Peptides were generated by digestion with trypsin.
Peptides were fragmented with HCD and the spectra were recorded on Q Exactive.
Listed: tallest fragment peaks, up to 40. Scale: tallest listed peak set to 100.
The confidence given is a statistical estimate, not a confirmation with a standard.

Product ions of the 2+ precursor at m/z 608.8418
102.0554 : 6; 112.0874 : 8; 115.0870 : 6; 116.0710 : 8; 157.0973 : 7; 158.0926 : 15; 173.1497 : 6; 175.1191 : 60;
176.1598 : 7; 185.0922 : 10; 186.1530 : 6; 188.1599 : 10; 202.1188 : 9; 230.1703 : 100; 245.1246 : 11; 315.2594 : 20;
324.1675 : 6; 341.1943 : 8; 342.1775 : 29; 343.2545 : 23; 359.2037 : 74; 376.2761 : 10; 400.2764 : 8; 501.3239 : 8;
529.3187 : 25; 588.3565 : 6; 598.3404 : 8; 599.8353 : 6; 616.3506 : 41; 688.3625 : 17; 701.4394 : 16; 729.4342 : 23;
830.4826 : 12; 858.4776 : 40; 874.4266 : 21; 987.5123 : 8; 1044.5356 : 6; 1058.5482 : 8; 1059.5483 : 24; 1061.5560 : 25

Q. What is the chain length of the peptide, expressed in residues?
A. Its length is 9 residues.

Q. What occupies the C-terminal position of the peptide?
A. R (arginine).

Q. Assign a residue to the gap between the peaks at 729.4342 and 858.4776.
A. That is a gap of 129.0434, so it matches glutamate (E) (residue mass 129.0426).

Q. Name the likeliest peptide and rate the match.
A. [TMT6plex]-LGESLEPSR 99%

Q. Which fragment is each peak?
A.
* 230.17 = cleaved tag
* 359.20 = y3
* 175.12 = y1
* 616.35 = b4
* 858.48 = b6
* 342.18 = y3-NH3
* 529.32 = b3
* 343.25 = b1
* 729.43 = b5
* 874.43 = y8
* 315.26 = a1
* 688.36 = y6
* 701.44 = a5
* 158.09 = y1-NH3
* 830.48 = a6
* 245.12 = y2-NH3
* 185.09 = int PS
* 400.28 = b2
* 112.09 = Imm-R-NH3
* 598.34 = b4-H2O
* 341.19 = y3-H2O
* 501.32 = a3
* 157.10 = int PS-CO
* 102.06 = Imm-E
* 599.84 = precursor-H2O++
* 588.36 = a4

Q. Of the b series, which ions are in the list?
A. b1, b2, b3, b4, b5 and b6.

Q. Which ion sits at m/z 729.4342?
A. The ion at m/z 729.4342 is b5, corresponding to the first 5 residues (LGESL), charge 1+.

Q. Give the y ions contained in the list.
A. y1, y3, y6 and y8.

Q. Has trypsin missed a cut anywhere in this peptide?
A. No.